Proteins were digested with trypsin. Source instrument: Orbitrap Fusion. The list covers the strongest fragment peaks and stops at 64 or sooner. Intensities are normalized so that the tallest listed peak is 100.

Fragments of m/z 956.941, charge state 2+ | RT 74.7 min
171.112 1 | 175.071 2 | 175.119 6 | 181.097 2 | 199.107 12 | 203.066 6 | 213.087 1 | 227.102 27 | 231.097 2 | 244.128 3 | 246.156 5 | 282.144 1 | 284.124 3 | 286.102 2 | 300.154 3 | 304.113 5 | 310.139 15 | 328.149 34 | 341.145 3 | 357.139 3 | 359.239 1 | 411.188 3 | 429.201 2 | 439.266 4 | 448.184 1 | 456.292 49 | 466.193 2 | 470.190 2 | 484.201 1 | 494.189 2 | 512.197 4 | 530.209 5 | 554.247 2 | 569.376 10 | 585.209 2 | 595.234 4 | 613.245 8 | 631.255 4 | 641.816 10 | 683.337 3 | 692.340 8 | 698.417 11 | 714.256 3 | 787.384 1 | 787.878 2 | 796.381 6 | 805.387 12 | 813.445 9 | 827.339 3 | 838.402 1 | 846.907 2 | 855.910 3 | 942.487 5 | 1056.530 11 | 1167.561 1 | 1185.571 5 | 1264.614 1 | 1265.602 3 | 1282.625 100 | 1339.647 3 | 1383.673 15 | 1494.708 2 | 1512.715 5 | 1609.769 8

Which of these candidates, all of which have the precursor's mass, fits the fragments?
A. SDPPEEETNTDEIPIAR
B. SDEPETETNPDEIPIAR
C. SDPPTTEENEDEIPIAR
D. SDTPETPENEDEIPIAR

Choose D, SDTPETPENEDEIPIAR. The matched b and y ions number 9 for A, 9 for B, 12 for C and 22 for D.

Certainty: firm
Ion assignments:
internal-TP-CO	171.112
a2	175.071
y1	175.119
internal-TP-H2O	181.097
internal-TP	199.107
b2	203.066
internal-ET-H2O	213.087
internal-PE	227.102
internal-ET	231.097
y2	246.156
b3-H2O	286.102
b3	304.113
internal-TPE-H2O	310.139
internal-TPE	328.149
internal-PEN	341.145
y3	359.239
y4-NH3	439.266
y4	456.292
internal-PENE	470.190
b5-H2O	512.197
b5	530.209
internal-PETPE	554.247
y5	569.376
b6-H2O	613.245
b6	631.255
y11^2	641.816
y12-H2O^2	683.337
y12^2	692.340
y6	698.417
internal-PENEDE	714.256
y14-H2O^2	796.381
y14^2	805.387
y7	813.445
y15-H2O^2	846.907
y15^2	855.910
y8	942.487
y9	1056.530
y10-H2O	1167.561
y10	1185.571
y11-H2O	1264.614
y11-NH3	1265.602
y11	1282.625
y12	1383.673
y13-H2O	1494.708
y13	1512.715
y14	1609.769